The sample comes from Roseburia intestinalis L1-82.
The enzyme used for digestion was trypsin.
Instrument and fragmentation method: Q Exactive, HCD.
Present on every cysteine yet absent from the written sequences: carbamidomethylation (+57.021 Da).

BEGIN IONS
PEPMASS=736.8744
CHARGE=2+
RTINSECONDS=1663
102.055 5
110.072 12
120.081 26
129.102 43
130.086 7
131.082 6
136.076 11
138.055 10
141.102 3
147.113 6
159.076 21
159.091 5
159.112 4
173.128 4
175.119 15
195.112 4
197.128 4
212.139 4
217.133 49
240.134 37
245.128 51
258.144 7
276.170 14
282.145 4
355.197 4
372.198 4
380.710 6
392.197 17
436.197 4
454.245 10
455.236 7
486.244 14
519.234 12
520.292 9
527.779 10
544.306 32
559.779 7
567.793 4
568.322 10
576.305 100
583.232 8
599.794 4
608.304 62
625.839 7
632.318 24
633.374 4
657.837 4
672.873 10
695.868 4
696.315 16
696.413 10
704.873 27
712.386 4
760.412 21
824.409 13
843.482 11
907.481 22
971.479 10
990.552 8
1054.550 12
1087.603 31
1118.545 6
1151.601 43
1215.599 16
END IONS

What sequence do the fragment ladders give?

The precursor m/z of 736.8744 at charge 2+ translates to a neutral mass of 1471.734 Da.

y ions, from the C-terminus, starting at water plus a proton (19.018):
y1 175.119: +156.101 = R
y3 436.197: +261.078 = a gap that fits C(+57.02) + T, or M(+15.99) + N (order open)
y4 583.232: +147.035 = M(+15.99)
y5 696.315: +113.083 = L/I
y6 824.409: +128.094 = K
y7 971.479: +147.070 = F
y8 1118.545: +147.066 = F
y9 1215.599: +97.054 = P
The last y ion falls 257.14 short of MH+, which corresponds to a gap that fits E + K, or R + T (order open)

b ladder as read from the N-terminus, with a proton (1.007) as the base:
b2 159.076: +158.069 = a gap that fits A + S, or G + T (order open)
b3 258.144: +99.068 = V
b4 355.197: +97.053 = P

Putting the steps together: [158.069]VPFFKLM(+15.99)[261.078]R. This is not a full sequence. I and L are not distinguished.

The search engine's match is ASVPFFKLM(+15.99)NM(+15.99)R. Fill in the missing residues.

- AS: calculated 158.069, observed 158.069
- NM(+15.99): calculated 261.078, observed 261.078
The peptide's calculated mass is 1471.732 Da.

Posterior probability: 0.99
Identified fragments: 120.08 is imm. F, 131.08 is a2, 159.08 is b2, 175.12 is y1, 197.13 is internal-VP, 217.13 is internal-PF-CO, 240.13 is b3-H2O, 245.13 is internal-PF, 258.14 is b3, 276.17 is internal-FK, 355.20 is b4, 372.20 is y3-CH4SO, 392.20 is internal-PFF, 436.20 is y3, 454.25 is y7-CH4SO++, 486.24 is y7++, 519.23 is y4-CH4SO, 520.29 is internal-PFFK, 527.78 is y8-CH4SO++, 559.78 is y8++, 576.31 is b10++, 583.23 is y4, 599.79 is y9-NH3++, 608.30 is y9++, 625.84 is y10-CH4SO++, 632.32 is y5-CH4SO, 633.37 is internal-PFFKL, 657.84 is y10++, 696.32 is y5, 704.87 is precursor-CH4SO++, 760.41 is y6-CH4SO, 824.41 is y6, 907.48 is y7-CH4SO, 971.48 is y7, 1054.55 is y8-CH4SO, 1118.55 is y8, 1151.60 is y9-CH4SO, 1215.60 is y9